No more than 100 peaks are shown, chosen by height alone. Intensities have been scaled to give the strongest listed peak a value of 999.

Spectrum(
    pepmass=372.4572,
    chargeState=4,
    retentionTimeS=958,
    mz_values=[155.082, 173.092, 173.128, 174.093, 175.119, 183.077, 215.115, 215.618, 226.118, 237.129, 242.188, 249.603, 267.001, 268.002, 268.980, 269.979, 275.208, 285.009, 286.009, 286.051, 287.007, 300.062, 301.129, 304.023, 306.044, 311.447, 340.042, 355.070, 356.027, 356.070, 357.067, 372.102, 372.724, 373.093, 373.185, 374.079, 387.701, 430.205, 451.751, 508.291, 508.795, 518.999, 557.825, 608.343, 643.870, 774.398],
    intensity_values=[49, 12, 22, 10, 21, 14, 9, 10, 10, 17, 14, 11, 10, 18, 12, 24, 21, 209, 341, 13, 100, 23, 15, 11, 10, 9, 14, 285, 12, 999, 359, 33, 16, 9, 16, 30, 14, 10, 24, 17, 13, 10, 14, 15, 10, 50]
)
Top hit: EAATVIKPTEGDKK - high, 90%
Mods: none | Monoisotopic mass: 1485.8039 Da | Share of listed intensity explained: 7% | Bond coverage: 7 of 13 | Order not fixed by the main ion series: E1-A2, P8-D12
Marked peaks: a2 at 173.092, b2-H2O at 183.077, y4-NH3^2 at 215.618, y2 at 275.208, y7^2 at 387.701, y8^2 at 451.751, y9^2 at 508.291, y9^2+i at 508.795, y10^2 at 557.825, y11^2 at 608.343, y12^2 at 643.870, y7 at 774.398

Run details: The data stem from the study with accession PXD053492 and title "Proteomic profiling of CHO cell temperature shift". The sample comes from Cricetulus griseus. Sample details: strain: CHO-K1 (monoclonal antibody producing); material: cells; medium: SFM-II; treatment: 37 °C (no shift). Proteins were cut into peptides with trypsin. The instrument was Orbitrap Eclipse, and the fragmentation method was HCD.